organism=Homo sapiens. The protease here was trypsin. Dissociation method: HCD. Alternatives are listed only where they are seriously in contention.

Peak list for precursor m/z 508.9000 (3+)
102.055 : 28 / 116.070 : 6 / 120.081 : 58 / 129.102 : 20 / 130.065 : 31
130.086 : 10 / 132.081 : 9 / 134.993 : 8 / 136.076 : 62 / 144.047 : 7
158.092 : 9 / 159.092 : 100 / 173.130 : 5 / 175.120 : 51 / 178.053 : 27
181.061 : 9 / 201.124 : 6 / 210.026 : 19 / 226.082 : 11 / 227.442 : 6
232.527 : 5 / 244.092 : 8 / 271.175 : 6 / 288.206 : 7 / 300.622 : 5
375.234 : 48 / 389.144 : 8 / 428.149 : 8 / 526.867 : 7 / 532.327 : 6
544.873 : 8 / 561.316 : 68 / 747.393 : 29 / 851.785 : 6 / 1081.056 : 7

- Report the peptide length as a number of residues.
  It contains 11 residues.

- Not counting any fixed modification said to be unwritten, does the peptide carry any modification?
  No, there is none to report.

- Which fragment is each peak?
  175.120 -> y1 +R, 288.206 -> y2 +L, 375.234 -> y3 +S, 561.316 -> y4 +W, 747.393 -> y5 +W, 244.092 -> b2 +EN, 158.092 -> y1-17, 271.175 -> y2-17, 226.082 -> b2-18, 389.144 -> b3-18, 102.055 -> a1, 173.130 -> SL-28 internal, 201.124 -> SL internal, 136.076 -> immonium Y, 159.092 -> immonium W

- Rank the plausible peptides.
  ENYNQEWWSLR - 0.99

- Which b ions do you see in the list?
  b2.

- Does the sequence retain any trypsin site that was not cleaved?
  No site was missed.